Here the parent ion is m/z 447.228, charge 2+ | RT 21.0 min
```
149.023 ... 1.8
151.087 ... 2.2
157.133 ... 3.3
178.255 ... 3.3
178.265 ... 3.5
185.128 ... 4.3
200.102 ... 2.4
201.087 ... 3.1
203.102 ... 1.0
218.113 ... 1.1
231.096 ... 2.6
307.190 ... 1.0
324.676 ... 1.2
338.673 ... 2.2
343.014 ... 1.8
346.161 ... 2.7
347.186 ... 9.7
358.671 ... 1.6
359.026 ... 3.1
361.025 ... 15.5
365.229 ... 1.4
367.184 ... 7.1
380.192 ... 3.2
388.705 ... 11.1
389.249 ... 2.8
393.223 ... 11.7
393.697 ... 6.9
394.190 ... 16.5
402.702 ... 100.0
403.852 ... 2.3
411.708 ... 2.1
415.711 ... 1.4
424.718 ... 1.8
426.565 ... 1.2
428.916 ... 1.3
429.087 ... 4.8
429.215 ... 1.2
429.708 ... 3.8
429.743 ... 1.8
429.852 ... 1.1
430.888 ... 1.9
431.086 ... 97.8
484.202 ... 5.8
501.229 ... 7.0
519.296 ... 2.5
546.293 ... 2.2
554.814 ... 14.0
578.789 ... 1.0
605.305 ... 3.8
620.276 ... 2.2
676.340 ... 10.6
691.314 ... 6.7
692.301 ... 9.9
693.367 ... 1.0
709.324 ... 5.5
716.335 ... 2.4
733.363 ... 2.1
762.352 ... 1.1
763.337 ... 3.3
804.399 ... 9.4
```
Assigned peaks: 157.13 a2, 185.13 b2, 200.10 y2-H2O, 201.09 y2-NH3, 218.11 y2, 338.67 b7^2, 346.16 y7-H2O^2, 365.23 a4, 393.22 b4, 393.70 b8-H2O^2, 394.19 b8-NH3^2, 402.70 b8^2, 484.20 y5-NH3, 501.23 y5, 605.31 b6, 620.28 y6-H2O, 676.34 b7, 691.31 y7-H2O, 692.30 y7-NH3, 709.32 y7, 762.35 y8-H2O, 763.34 y8-NH3, 804.40 b8
Candidates:
  LAAHPDAQA - 0.99
Modified residues: none
Calculated monoisotopic mass: 892.4403 Da
Share of listed intensity explained: 50%
Bond coverage: 5 of 8
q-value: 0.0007
From protein: Basal cell adhesion molecule (BCAM, P50895)
Species: Homo sapiens

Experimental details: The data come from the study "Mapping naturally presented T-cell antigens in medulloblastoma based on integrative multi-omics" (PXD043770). The sample was taken from Homo sapiens. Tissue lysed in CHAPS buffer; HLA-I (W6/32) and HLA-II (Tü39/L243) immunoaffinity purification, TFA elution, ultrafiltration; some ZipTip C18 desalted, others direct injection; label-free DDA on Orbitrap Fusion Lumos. Experimental condition: material: brain tumor tissue; clinical group: medulloblastoma; extract: HLA class I immunoprecipitation (W6/32). The workflow contained no protease digestion step. Instrument: Orbitrap Fusion Lumos, CID.